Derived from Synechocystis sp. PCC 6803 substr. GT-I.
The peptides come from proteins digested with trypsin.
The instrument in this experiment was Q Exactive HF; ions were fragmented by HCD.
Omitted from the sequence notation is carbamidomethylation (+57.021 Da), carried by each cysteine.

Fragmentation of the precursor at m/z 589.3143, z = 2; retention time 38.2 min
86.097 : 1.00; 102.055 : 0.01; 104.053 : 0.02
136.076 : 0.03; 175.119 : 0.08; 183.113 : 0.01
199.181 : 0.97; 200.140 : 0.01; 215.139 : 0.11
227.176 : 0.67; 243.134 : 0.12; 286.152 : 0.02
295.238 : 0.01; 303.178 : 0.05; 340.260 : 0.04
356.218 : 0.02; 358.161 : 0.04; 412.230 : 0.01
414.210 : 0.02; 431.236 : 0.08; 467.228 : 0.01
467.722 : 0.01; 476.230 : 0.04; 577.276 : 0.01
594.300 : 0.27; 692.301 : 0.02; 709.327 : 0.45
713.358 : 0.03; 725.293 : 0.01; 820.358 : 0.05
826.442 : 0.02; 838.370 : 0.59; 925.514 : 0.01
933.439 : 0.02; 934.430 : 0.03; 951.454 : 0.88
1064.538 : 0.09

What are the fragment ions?
- 86.097: imm L/I
- 102.055: imm E
- 136.076: imm Y
- 175.119: y1
- 199.181: a2
- 215.139: int. LE-CO
- 227.176: b2
- 243.134: int. LE
- 286.152: y2-NH3
- 303.178: y2
- 340.260: b3
- 356.218: int. LLE
- 358.161: int. LED
- 414.210: y3-NH3
- 431.236: y3
- 467.228: y7-H2O^2
- 467.722: y7-NH3^2
- 476.230: y7^2
- 577.276: y4-NH3
- 594.300: y4
- 692.301: y5-NH3
- 709.327: y5
- 820.358: y6-H2O
- 838.370: y6
- 933.439: y7-H2O
- 934.430: y7-NH3
- 951.454: y7
- 1064.538: y8

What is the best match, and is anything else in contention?
LLLEDYQQR, 0.99

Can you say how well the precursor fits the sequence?
The computed m/z is 589.3142; the error is therefore +0.1 ppm.

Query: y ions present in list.
y1, y2, y3, y4, y5, y6, y7 and y8.

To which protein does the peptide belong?
Sll1537 protein (sll1537, P74341), residues 127 to 135.